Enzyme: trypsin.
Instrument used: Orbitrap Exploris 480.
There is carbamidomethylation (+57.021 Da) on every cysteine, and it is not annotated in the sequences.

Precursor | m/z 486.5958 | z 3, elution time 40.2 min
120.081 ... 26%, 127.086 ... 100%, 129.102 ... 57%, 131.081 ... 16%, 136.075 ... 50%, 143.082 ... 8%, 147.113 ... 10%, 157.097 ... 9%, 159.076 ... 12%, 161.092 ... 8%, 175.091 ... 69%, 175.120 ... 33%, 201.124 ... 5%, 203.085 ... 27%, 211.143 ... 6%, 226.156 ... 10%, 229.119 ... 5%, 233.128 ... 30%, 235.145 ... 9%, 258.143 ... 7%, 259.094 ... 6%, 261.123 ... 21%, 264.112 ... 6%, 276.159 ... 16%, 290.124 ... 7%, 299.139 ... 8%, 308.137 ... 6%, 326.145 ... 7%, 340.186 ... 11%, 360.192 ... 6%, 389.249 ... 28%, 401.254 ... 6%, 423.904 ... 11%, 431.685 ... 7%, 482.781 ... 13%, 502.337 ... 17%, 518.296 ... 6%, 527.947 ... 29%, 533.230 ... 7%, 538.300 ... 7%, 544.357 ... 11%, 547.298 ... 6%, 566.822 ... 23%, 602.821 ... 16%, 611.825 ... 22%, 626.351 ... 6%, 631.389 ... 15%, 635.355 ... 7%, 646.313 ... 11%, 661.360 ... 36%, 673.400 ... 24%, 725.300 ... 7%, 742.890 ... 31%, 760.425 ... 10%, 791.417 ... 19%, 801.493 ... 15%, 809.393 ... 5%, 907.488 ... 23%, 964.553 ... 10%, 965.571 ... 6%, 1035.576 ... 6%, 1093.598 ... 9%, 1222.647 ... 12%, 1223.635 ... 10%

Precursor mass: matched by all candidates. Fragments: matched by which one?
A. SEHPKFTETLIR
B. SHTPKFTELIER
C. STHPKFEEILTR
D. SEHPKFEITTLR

It's C: STHPKFEEILTR. Matched b and y ions stand at 3 for A, 7 for B, 11 for C and 2 for D.

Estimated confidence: 0.99
Fragment matches:
120.081 immonium F
161.092 a2
175.120 y1
308.137 b3-H2O
326.145 b3
389.249 y3
423.904 y10+++
502.337 y4
518.296 y8++
566.822 y9++
626.351 y10-H2O++
631.389 y5
635.355 y10++
760.425 y6
809.393 b7-H2O
907.488 y7
1035.576 y8